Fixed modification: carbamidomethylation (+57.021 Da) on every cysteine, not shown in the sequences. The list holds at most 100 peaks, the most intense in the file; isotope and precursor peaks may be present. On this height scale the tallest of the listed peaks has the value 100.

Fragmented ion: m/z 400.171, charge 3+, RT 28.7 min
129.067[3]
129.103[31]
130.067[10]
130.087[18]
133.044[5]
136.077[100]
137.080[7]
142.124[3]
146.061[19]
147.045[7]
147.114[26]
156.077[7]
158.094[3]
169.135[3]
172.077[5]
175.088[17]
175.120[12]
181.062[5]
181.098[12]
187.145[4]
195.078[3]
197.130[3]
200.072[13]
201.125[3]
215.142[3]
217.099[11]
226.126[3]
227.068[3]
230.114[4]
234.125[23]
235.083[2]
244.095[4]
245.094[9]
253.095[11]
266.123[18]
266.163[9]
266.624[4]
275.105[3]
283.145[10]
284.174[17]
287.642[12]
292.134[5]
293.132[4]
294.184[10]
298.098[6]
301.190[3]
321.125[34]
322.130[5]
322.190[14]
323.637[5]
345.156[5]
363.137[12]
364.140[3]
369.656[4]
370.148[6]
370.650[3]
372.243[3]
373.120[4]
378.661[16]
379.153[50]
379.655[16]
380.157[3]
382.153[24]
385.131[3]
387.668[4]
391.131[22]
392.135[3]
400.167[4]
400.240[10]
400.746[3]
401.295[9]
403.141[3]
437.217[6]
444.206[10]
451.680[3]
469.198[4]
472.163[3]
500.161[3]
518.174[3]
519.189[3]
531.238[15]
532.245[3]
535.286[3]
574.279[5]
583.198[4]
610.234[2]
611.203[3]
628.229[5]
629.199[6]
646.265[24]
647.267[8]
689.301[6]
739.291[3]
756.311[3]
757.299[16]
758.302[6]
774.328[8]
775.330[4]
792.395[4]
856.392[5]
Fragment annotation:
147.11 → y1
284.17 → y2
444.21 → y3
531.24 → y4
266.12 → y4++
646.27 → y5
323.64 → y5++
774.33 → y6
387.67 → y6++
469.20 → y7++
129.10 → y1-H2O
130.09 → y1-NH3
266.16 → y2-H2O
756.31 → y6-H2O
757.30 → y6-NH3
378.66 → y6-H2O++
379.15 → y6-NH3++
245.09 → b2-NH3
234.13 → a2
244.10 → internal-QD
292.13 → internal-YQ
298.10 → internal-CH
385.13 → internal-SCH
500.16 → internal-DSCH
133.04 → immonium C(cam)
136.08 → immonium Y
137.08 → immonium Y iso1
266.62 → y4++ iso1
379.66 → y6-NH3++ iso1
380.16 → y6-NH3++ iso2
532.25 → y4 iso1
647.27 → y5 iso1
758.30 → y6-NH3 iso1
775.33 → y6 iso1
Rank 1: NFYQDSCHK
Estimated probability: 99%
Mods: only the fixed ones
Intensity explained: 52%
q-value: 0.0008
Precursor neutral mass: 1197.491 Da
Termini: one end was not made by the enzyme
Residues whose order the peaks leave open: N1-F2

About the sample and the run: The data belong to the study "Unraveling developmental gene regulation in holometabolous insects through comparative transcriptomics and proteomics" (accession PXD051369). The sample was prepared from Bombyx mori. Conditions of this sample: material: whole animal; time: egg, freshly laid (white); stage: egg. The sample was digested using trypsin. Peptides were fragmented with HCD and the spectra were recorded on Orbitrap Exploris 480.